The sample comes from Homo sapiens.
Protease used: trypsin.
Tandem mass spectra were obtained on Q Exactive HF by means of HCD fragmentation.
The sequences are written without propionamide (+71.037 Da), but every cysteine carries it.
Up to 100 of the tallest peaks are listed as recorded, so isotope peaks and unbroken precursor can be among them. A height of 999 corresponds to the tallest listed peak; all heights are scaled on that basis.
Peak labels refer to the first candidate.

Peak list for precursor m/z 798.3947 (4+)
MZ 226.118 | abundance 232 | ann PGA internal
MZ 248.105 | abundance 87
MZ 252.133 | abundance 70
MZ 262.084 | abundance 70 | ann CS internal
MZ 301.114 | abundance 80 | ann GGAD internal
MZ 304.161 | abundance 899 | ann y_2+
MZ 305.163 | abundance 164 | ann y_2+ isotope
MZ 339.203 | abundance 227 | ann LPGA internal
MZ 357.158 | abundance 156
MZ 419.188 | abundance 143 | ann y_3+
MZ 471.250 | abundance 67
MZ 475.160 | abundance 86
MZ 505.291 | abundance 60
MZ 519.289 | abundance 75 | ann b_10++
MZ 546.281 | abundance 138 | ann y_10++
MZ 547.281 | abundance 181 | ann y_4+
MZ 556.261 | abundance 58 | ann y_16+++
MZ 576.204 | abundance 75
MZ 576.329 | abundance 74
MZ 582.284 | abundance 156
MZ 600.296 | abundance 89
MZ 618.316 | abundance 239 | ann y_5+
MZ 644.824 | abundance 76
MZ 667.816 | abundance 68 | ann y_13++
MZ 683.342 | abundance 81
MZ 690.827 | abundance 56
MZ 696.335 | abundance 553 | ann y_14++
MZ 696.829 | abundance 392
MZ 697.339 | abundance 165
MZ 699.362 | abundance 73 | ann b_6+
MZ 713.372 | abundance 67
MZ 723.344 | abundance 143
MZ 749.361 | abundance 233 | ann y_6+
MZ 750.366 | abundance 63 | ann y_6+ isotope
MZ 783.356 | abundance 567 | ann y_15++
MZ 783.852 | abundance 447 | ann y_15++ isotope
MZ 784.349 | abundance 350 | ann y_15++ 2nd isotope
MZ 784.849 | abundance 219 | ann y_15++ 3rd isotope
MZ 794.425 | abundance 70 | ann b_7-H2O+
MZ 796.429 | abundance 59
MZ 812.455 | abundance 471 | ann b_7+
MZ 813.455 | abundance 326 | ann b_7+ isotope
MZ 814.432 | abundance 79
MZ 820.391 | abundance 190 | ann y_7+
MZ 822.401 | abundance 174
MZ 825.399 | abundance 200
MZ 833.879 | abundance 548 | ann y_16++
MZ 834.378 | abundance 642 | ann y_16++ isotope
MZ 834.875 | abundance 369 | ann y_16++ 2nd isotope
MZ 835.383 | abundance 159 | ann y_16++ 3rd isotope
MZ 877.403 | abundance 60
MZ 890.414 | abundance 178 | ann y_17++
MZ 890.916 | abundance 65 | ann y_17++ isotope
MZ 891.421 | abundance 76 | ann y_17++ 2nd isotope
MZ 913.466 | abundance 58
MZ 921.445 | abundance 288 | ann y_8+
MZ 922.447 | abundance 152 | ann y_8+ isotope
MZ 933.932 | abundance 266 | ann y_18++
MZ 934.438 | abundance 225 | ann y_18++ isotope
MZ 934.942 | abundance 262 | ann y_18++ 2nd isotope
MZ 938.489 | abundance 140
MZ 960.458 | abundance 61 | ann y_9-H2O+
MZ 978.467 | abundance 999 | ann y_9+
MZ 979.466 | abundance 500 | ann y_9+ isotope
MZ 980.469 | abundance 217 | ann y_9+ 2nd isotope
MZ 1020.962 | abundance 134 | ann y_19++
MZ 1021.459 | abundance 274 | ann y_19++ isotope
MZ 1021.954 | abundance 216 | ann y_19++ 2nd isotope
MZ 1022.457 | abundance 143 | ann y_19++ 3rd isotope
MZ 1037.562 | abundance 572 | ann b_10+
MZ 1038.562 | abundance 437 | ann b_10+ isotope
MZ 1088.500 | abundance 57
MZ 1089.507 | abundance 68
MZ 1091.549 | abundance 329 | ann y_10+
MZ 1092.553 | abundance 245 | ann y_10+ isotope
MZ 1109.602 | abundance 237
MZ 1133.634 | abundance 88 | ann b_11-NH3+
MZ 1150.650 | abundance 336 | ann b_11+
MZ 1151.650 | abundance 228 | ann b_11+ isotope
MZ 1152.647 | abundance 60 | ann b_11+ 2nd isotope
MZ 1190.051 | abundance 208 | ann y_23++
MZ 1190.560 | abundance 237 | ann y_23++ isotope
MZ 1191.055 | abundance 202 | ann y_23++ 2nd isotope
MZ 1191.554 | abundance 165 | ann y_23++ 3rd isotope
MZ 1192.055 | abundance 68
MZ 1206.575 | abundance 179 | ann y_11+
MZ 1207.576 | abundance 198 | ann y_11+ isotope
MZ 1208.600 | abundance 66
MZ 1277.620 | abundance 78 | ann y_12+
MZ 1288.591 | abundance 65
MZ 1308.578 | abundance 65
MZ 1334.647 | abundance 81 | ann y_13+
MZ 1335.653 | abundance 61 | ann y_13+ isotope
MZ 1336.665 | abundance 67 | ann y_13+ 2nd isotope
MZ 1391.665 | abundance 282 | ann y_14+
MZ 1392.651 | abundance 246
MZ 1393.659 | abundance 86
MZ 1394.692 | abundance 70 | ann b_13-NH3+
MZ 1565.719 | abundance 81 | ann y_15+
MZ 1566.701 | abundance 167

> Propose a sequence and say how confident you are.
{"VLEDNKLPGAICSLTCGGADIGTAMAKDER": "99%"}